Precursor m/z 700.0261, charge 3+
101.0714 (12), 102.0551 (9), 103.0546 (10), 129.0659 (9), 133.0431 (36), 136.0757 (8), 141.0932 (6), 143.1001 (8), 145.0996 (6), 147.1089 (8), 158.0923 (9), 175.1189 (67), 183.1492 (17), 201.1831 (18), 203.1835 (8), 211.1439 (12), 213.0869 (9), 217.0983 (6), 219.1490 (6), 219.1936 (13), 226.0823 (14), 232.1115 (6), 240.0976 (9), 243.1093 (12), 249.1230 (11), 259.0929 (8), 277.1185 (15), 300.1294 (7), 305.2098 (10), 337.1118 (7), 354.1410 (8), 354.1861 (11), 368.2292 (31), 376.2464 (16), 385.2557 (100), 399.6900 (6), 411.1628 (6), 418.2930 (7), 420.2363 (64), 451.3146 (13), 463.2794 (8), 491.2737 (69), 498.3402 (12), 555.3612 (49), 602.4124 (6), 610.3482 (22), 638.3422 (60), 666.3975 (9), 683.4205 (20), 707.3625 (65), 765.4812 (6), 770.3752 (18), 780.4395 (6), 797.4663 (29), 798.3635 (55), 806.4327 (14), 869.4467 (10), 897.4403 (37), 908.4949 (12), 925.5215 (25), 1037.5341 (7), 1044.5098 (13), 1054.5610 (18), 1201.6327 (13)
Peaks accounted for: 175.1189 [y1], 385.2557 [y3], 498.3402 [y4], 555.3612 [y5], 683.4205 [y6], 797.4663 [y7], 925.5215 [y8], 1054.5610 [y9], 1201.6327 [y10], 420.2363 [b1], 491.2737 [b2], 638.3422 [b3], 798.3635 [b4], 897.4403 [b5], 1044.5098 [b6], 158.0923 [y1-NH3], 368.2292 [y3-NH3], 666.3975 [y6-NH3], 780.4395 [y7-NH3], 908.4949 [y8-NH3], 1037.5341 [y9-NH3], 463.2794 [a2], 610.3482 [a3], 770.3752 [a4], 869.4467 [a5], 183.1492 [LP-CO internal], 211.1439 [LP internal], 243.1093 [QN internal], 249.1230 [FE-CO internal], 277.1185 [FE internal], 300.1294 [NQG internal], 101.0714 [immonium Q], 102.0551 [immonium E], 133.0431 [immonium C(cam)], 305.2098 [whole tag]
Likeliest peptide: [+304.2054]-DAFC[+57.0215]VFEQNQGLPLR (confidence 99%)
Modified residues: an iTRAQ 8-plex tag on the N-terminus and carbamidomethylation on C4
Elemental formula: C86[13C]7H144N25[15N]O27S
Theoretical neutral mass: 2097.0620 Da
Matched intensity: 74%
Neutral mass: 2097.056 Da
Order not fixed by the main ion series: P13-L14

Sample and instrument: The sample was taken from Homo sapiens. Sample conditions: material: uterosacral ligament connective tissue. Proteins were proteolysed with trypsin. Instrument used: Q Exactive.